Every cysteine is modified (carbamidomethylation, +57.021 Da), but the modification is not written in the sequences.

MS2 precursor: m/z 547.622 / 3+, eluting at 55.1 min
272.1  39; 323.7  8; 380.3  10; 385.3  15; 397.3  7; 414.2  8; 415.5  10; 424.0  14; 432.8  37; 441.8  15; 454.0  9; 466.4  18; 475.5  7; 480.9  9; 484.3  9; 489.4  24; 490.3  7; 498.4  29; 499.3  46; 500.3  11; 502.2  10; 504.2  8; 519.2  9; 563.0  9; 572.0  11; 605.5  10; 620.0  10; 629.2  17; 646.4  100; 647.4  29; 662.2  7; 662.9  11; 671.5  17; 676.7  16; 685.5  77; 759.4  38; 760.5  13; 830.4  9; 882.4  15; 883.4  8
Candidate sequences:
1. GNQNGPAATALFNIPR, high
Modifications: none
Theoretical neutral mass: 1639.8431 Da
Matched intensity: 81%
Cleavages seen: 10 of 15
Organism: Trypanosoma cruzi
Precursor neutral mass: 1639.844 Da
Order not shown by the fragments: G1-Q3, G5-A7, P15-R16
Peak assignments:
272.1  39 <y2>; 323.7  8 <y5++>; 380.3  10 <y6++>; 385.3  15 <y3>; 397.3  7 <?>; 414.2  8 <b4>; 415.5  10 <?>; 424.0  14 <?>; 432.8  37 <b10-H2O++>; 441.8  15 <b10++>; 454.0  9 <?>; 466.4  18 <y8++>; 475.5  7 <?>; 480.9  9 <?>; 484.3  9 <?>; 489.4  24 <b11-H2O++>; 490.3  7 <?>; 498.4  29 <b11++>; 499.3  46 <y4>; 500.3  11 <y4 isotope>; 502.2  10 <y9++>; 504.2  8 <?>; 519.2  9 <?>; 563.0  9 <b12-H2O++>; 572.0  11 <b12++>; 605.5  10 <y12-H2O++>; 620.0  10 <b13-H2O++>; 629.2  17 <?>; 646.4  100 <y5>; 647.4  29 <y5 isotope>; 662.2  7 <?>; 662.9  11 <?>; 671.5  17 <y13++>; 676.7  16 <?>; 685.5  77 <b14++>; 759.4  38 <y6>; 760.5  13 <y6 isotope>; 830.4  9 <y7>; 882.4  15 <b10>; 883.4  8 <b10 isotope>

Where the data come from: Origin (species): Trypanosoma cruzi Dm28c. Sample conditions: strain: Dm28c; genotype: wild type. Protease used: trypsin. Instrument = LTQ Orbitrap XL ETD. Expect fragment mass errors of up to 0.5 m/z.